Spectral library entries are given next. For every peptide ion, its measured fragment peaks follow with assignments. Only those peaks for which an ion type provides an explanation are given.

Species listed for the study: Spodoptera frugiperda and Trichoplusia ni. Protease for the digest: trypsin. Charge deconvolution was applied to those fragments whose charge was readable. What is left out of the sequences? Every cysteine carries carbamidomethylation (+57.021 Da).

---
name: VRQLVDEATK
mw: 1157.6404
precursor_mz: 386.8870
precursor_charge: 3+
Mz: [120.080, 129.102, 130.086, 147.112, 248.159, 256.177, 319.197, 384.237, 448.240, 469.324, 497.323, 563.265]
intensity: [170, 741, 341, 702, 601, 200, 191, 999, 197, 278, 593, 670]
ion: ["b2-NH3(2+)", "y1-H2O", "y1-NH3", "y1", "y2", "b2", "y3", "b3", "y4", "a4", "b4", "y5"]
ID confidence: 99%

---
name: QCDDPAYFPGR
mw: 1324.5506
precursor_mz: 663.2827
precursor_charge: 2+
Mz: [136.075, 175.119, 272.070, 284.127, 329.192, 404.212, 476.263, 501.140, 502.125, 599.182, 639.322, 710.366, 807.416, 1037.483]
intensity: [61, 46, 65, 56, 336, 71, 286, 219, 102, 101, 219, 158, 999, 90]
ion: ["imm(Y)", "y1", "b2-NH3", "DPA internal", "y3", "y7(2+)", "y4", "b4-H2O", "b4-NH3", "b5-NH3", "y5", "y6", "y7", "y9"]
ID confidence: 99%